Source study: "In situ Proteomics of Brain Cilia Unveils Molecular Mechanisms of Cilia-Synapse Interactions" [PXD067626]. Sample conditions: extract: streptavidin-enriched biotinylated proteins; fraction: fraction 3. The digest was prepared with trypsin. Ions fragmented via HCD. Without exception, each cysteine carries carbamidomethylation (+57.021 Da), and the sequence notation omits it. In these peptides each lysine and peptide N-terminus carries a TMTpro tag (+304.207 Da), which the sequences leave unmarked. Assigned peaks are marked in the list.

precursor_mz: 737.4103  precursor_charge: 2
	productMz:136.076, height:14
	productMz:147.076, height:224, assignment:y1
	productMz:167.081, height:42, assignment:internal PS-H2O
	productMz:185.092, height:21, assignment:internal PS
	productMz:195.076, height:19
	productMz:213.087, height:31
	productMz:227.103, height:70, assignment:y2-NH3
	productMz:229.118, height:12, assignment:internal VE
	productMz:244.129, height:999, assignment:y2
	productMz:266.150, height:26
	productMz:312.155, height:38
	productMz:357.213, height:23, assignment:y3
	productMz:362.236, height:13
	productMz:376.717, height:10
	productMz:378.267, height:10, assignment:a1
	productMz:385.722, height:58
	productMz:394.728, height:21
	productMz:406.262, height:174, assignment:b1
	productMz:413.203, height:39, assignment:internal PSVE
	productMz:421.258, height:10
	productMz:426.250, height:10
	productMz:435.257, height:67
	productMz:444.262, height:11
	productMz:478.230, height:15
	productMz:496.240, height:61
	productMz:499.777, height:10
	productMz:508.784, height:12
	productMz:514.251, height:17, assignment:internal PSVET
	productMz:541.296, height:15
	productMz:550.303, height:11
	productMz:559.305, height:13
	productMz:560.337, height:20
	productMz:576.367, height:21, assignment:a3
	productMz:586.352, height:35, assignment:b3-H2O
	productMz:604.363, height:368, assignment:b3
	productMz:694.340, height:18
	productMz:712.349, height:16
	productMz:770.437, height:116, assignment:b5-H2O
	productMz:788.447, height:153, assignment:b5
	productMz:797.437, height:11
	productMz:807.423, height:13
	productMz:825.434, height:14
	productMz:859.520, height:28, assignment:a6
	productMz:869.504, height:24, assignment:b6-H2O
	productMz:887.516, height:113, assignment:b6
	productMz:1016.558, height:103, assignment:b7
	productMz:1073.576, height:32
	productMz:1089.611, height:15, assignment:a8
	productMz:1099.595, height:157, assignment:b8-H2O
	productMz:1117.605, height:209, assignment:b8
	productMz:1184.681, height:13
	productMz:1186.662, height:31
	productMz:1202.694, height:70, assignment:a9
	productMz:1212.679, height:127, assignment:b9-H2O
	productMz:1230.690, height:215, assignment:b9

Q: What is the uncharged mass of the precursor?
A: 1472.806 Da = 2 × (m/z − 1.00728).

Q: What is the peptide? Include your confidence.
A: TPTPSVETLPQ
Probability: 0.99

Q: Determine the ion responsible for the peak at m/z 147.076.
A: At m/z 147.076 the ion is y1, which denotes the last residue (Q), charge 1+.